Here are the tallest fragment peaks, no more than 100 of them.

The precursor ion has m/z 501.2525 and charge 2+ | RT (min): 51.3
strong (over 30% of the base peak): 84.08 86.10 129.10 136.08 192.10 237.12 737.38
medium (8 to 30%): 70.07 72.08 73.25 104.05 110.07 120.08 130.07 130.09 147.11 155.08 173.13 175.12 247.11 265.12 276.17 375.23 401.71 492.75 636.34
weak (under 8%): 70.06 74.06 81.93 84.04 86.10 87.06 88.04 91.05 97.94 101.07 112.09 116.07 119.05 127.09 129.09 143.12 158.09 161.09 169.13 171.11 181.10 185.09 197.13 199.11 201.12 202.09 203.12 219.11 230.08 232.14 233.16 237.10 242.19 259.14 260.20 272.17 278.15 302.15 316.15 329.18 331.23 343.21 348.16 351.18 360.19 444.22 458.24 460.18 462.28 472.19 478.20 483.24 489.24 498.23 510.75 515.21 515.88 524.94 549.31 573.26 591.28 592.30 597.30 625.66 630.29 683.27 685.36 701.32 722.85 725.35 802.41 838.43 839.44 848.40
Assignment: YTTSSMAIK
Estimated probability: 99%
Modified residues: none
Molecular formula: C43H72N10O15S
Mass error: +0.5 ppm
Intensity explained: 49%
Bonds covered: 8 of 8
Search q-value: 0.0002
Protein: Asparagine synthetase [glutamine-hydrolyzing] (NEMVEDRAFT_v1g163815, A7RXD3)
Protein's organism: Nematostella vectensis
Measured neutral mass: 1000.490 Da
Labelled peaks:
147.11 → y1
260.20 → y2
331.23 → y3
462.28 → y4
549.31 → y5
636.34 → y6
737.38 → y7
838.43 → y8
265.12 → b2
129.10 → y1-H2O
130.09 → y1-NH3
242.19 → y2-H2O
360.19 → y7-H2O²⁺
247.11 → b2-H2O
348.16 → b3-H2O
237.12 → a2
74.06 → immonium T
84.08 → immonium K-NH3
86.10 → immonium L/I
104.05 → immonium M
136.08 → immonium Y

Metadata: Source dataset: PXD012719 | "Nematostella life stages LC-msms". Species sampled: Nematostella vectensis. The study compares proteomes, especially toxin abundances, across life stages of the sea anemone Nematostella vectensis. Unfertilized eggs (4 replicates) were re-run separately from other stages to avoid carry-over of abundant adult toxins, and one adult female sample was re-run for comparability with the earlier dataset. The digestion used trypsin. Precursors were fragmented using HCD; instrument: Q Exactive.